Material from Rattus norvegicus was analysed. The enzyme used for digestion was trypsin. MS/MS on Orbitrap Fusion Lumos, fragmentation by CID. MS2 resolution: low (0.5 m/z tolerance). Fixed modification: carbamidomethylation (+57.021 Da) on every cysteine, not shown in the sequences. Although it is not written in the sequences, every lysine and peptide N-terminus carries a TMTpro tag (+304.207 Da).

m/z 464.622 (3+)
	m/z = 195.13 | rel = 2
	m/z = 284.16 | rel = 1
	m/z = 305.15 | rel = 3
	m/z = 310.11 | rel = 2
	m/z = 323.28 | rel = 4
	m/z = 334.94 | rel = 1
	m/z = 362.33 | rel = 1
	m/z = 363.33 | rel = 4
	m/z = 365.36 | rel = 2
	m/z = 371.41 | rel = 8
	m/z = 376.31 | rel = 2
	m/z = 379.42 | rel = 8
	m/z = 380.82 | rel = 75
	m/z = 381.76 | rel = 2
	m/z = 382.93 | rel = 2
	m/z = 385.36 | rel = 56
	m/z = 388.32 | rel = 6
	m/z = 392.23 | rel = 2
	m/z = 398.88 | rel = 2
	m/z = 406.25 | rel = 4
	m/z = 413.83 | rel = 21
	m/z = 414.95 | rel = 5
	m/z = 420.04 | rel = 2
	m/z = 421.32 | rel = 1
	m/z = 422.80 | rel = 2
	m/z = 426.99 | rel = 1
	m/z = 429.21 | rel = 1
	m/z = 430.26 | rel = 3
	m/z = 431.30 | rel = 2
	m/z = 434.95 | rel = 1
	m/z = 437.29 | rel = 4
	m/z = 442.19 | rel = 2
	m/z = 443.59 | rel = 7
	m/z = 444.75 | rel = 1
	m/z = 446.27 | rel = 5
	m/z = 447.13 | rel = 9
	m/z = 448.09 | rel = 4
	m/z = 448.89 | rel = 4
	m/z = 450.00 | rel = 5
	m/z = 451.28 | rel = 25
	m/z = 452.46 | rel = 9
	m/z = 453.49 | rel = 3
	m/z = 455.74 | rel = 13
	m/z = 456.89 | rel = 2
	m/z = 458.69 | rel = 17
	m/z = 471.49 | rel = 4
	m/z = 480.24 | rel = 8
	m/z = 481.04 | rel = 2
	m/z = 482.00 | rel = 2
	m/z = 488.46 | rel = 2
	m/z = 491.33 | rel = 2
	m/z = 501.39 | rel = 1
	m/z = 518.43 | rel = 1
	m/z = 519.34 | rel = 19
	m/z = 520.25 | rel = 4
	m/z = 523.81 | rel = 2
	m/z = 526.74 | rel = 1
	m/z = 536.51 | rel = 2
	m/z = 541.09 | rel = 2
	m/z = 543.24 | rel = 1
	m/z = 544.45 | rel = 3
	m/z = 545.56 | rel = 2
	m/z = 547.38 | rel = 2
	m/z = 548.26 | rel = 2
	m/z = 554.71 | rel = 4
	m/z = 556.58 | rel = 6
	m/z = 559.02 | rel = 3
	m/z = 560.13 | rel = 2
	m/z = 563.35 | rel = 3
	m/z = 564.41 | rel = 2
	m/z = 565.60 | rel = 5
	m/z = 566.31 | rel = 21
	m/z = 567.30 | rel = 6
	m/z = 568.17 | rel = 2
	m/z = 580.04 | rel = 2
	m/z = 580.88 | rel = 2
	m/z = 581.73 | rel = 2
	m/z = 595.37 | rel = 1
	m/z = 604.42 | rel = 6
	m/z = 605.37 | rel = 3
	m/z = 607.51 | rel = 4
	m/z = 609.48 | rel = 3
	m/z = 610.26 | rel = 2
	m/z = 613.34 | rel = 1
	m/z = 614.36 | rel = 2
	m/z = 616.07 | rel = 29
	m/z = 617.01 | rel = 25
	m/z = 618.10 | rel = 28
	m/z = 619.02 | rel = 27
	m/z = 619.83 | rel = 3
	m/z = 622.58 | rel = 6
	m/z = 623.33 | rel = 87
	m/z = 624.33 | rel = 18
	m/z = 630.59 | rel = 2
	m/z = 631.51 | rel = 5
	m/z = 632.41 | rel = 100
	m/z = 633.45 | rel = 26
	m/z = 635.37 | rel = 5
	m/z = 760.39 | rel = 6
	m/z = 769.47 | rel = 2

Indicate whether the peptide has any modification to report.
None to report.

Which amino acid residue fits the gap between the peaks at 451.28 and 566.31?
Observed difference: 115.03. Matching residue: aspartate (D). Residue mass: 115.03.

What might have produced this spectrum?
TLIHGDK
Est. probability: 99%
Close rivals: none close

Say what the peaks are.
380.82 y4++; 385.36 b4++; 406.25 b1+; 413.83 b5++; 451.28 y1+; 452.46 y1+ M+1; 458.69 parent-H2O+++; 491.33 a2+; 519.34 b2+; 520.25 b2+ M+1; 566.31 y2+; 567.30 y2+ M+1; 604.42 a3+; 614.36 b3-H2O+; 623.33 y3+; 624.33 y3+ M+1; 632.41 b3+; 633.45 b3+ M+1; 760.39 y4+

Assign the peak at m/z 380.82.
The ion at m/z 380.82 is y4++, corresponding to the last 4 residues (HGDK), charge 2+.

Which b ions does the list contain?
b1, b2, b3, b4 and b5.